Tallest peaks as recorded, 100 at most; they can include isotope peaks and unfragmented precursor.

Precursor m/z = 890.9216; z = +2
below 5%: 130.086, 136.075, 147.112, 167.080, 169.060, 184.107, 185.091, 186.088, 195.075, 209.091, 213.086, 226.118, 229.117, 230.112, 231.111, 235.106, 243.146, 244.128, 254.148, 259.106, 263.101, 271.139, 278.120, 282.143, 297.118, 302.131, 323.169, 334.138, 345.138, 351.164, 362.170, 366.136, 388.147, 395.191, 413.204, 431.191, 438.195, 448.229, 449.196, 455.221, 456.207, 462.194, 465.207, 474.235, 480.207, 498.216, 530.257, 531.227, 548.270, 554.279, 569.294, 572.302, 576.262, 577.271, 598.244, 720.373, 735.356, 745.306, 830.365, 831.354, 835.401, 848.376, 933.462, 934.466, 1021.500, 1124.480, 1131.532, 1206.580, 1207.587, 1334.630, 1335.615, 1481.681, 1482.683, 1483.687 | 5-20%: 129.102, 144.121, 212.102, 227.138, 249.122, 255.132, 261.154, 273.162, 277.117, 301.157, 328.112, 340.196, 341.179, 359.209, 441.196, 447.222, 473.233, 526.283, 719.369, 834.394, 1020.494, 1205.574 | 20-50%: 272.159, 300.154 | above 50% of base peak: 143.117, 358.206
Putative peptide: (+57.02)-IEFEGQSVDFVDPNK
Match confidence: 0.70
Competing matches: IE(+57.02)FEGQSVDFVDPNK (0.05); another sequence or form (0.25)
The fragments leave the site open.
Peak identities for the leading candidate:
y1	147.112
y2	261.154
y3	358.206
y4	473.233
y5	572.302
y6	719.369
y7	834.394
y8	933.462
y9	1020.494
y11	1205.574
y13	1481.681
b2	300.154
b3	447.222
b4	576.262
b7	848.376
y1-H2O	129.102
y1-NH3	130.086
y2-H2O	243.146
y2-NH3	244.128
y3-H2O	340.196
y3-NH3	341.179
y4-H2O	455.221
y4-NH3	456.207
y10-NH3	1131.532
b2-H2O	282.143
b7-H2O	830.365
b7-NH3	831.354
a1	143.117
a2	272.159
a4	548.270
internal PN-CO	184.107
internal DP-CO	185.091
internal GQ	186.088
internal PN	212.102
internal DP	213.086
internal DF-CO	235.106
internal EF-CO	249.122
internal EF-H2O	259.106
internal DF	263.101
internal EF	277.117
internal SVD	302.131
internal FEG	334.138
internal VDF	362.170
internal FEGQ	462.194
a1 isotope	144.121
a2 isotope	273.162
internal EF isotope	278.120
b2 isotope	301.157
y3 isotope	359.209
b3 isotope	448.229
y4 isotope	474.235
b4 isotope	577.271
y6 isotope	720.373
y7 isotope	835.401
y8 isotope	934.466
y9 isotope	1021.500
y11 isotope	1206.580
y11 2nd isotope	1207.587
y13 isotope	1482.683
y13 2nd isotope	1483.687

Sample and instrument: Digestion of the proteins employed trypsin. Fragmentation type: HCD.